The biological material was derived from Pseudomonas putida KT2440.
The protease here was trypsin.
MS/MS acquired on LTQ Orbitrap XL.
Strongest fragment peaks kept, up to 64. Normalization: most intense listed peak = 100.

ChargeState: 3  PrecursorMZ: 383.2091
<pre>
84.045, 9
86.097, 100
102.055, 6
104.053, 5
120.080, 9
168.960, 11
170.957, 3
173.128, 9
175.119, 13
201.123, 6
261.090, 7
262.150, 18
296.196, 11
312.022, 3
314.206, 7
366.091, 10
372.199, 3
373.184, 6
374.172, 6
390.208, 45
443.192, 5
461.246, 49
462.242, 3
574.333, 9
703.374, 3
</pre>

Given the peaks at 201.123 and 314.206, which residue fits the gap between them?
Here the gap is 113.083, a match for leucine or isoleucine (L/I) with its residue mass of 113.084.

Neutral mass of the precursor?
A neutral mass of 1146.605 Da follows from (m/z − 1.00728) × 3.

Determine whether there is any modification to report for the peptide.
No, there is none to report.

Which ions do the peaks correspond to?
{"immonium E-18": 84.045, "immonium L/I": 86.097, "immonium E": 102.055, "immonium M": 104.053, "a2": 173.128, "y1": 175.119, "b2": 201.123, "int. ME": 261.090, "y2": 262.150, "b3-18": 296.196, "b3": 314.206, "y3-18": 372.199, "y3-17": 373.184, "int. LME": 374.172, "y3": 390.208, "y4": 461.246, "y5": 574.333, "y6": 703.374}

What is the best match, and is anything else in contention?
- LSLMELAQSR (prob. 0.99)